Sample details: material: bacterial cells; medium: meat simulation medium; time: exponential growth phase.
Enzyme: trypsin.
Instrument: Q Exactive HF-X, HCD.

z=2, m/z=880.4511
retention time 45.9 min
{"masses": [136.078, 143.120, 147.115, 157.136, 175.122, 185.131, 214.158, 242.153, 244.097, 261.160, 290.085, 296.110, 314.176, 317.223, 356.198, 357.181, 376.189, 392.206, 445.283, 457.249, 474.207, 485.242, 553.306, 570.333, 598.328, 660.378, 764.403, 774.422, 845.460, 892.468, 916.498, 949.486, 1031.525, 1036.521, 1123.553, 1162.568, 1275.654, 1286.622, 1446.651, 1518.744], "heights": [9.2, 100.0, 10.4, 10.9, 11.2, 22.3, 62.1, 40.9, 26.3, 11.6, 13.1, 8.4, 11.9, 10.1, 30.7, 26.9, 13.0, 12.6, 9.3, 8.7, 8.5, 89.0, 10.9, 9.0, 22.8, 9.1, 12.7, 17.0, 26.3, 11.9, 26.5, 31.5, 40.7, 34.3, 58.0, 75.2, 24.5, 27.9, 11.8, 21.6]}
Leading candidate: [+57.0215]-LANEIMDAANNTGAAVK
P(correct): 0.70
Precursor neutral mass: 1758.888 Da
Fragment assignments: 147.115 = y1+, 317.223 = y3+, 445.283 = y5+, 660.378 = y7+, 774.422 = y8+, 845.460 = y9+, 916.498 = y10+, 1031.525 = y11+, 1162.568 = y12+, 1275.654 = y13+, 1518.744 = y15+, 242.153 = b2+, 356.198 = b3+, 485.242 = b4+, 598.328 = b5+, 143.120 = a1+, 214.158 = a2+, 457.249 = a4+, 570.333 = a5+, 244.097 = int. NE, 357.181 = int. NEI